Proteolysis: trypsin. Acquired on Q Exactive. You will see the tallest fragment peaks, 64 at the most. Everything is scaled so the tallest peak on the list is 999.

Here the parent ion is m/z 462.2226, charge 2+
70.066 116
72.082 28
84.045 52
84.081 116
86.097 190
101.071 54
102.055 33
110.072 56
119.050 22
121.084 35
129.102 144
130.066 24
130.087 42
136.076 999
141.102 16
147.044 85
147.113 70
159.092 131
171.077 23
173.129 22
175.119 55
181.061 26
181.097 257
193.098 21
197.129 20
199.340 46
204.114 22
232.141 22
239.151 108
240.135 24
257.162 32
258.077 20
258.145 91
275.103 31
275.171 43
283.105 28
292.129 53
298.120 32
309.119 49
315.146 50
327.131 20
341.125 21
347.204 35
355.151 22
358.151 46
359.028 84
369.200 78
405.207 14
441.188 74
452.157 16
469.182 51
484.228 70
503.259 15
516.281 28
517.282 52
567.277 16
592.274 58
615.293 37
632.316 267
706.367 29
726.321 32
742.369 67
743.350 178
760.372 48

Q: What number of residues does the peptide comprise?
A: 7 residues long.

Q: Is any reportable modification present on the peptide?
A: None.

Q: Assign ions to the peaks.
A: {"84.045": "imm(Q-NH3)", "84.081": "imm(K-NH3)", "101.071": "imm(Q)", "129.102": "y1-H2O", "130.087": "y1-NH3", "136.076": "imm(Y)", "147.113": "y1", "159.092": "imm(W)", "257.162": "y2-H2O", "258.145": "y2-NH3", "275.103": "b2-NH3", "275.171": "y2", "292.129": "b2", "315.146": "int. WQ", "358.151": "int. GNW", "615.293": "y5-NH3", "632.316": "y5", "743.350": "y6-NH3", "760.372": "y6"}

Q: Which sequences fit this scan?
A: YQGNWQK (very strong)

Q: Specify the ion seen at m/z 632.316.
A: m/z 632.316 is identified as y5, representing the last 5 residues (GNWQK), charge 1+.

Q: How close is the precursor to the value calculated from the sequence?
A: A theoretical m/z of 462.2221 puts the error at +1.0 ppm.